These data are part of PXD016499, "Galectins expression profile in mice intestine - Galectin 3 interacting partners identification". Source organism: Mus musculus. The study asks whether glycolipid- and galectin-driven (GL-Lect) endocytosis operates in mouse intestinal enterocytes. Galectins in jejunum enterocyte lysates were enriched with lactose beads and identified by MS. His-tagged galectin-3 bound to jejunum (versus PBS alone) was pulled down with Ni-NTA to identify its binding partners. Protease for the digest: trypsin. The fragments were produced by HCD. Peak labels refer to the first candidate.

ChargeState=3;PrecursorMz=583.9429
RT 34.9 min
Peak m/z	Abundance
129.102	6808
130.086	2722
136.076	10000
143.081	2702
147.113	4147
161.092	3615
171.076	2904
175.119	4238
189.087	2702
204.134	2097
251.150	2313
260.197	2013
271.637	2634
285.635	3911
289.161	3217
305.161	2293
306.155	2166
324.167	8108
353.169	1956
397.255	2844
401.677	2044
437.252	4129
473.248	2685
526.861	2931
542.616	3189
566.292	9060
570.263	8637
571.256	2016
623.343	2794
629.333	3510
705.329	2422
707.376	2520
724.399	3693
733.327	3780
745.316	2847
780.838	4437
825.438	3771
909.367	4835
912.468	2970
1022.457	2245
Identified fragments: 129.102 -> y1-H2O; 130.086 -> y1-NH3; 136.076 -> immonium Y; 147.113 -> y1; 204.134 -> y3^2; 260.197 -> y2; 623.343 -> y5; 724.399 -> y6; 825.438 -> y7; 912.468 -> y8
Proposed sequence: TRDM(+57.02)GGYSTTTDFIK
Estimated probability: 40%
Not ruled out: (+57.02)-TRDMGGYSTTTDFIK (15%); TRD(+57.02)MGGYSTTTDFIK (10%)
Observed mass: 1748.807 Da